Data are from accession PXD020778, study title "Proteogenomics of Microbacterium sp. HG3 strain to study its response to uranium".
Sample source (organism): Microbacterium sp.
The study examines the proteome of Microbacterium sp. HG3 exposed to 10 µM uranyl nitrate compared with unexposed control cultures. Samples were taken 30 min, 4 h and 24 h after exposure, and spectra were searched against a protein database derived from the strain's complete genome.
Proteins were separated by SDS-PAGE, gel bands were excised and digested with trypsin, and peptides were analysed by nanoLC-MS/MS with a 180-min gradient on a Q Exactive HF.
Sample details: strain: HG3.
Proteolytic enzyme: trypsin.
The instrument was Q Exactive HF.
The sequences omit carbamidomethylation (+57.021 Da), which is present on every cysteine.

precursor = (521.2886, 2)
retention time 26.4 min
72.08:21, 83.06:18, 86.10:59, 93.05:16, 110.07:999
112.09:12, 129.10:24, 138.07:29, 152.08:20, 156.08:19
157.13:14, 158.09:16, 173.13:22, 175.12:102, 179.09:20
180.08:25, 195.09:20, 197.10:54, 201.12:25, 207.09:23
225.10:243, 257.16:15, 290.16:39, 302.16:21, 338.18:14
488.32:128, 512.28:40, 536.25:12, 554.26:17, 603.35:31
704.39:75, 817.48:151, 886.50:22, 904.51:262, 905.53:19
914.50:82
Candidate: HSLTDLTVR
P(correct): 99%
PTMs: none
Molecular formula: C44H76N14O15
Calculated mass: 1040.5615 Da
Precursor mass error: +1.1 ppm
Protein: Imidazoleglycerol-phosphate dehydratase HisB (hisB, A0ACD4B9Y8)
Location: 53-61
Labelled peaks:
imm V 72.08
imm L/I 86.10
imm H 110.07
imm R-NH3 112.09
y1-NH3 158.09
int(SL-CO) 173.13
y1 175.12
a2 197.10
int(SL) 201.12
b2-H2O 207.09
b2 225.10
y2-NH3 257.16
b3 338.18
y4 488.32
prec-H2O++ 512.28
b5-H2O 536.25
b5 554.26
y5 603.35
y6 704.39
y7 817.48
y8-H2O 886.50
y8 904.51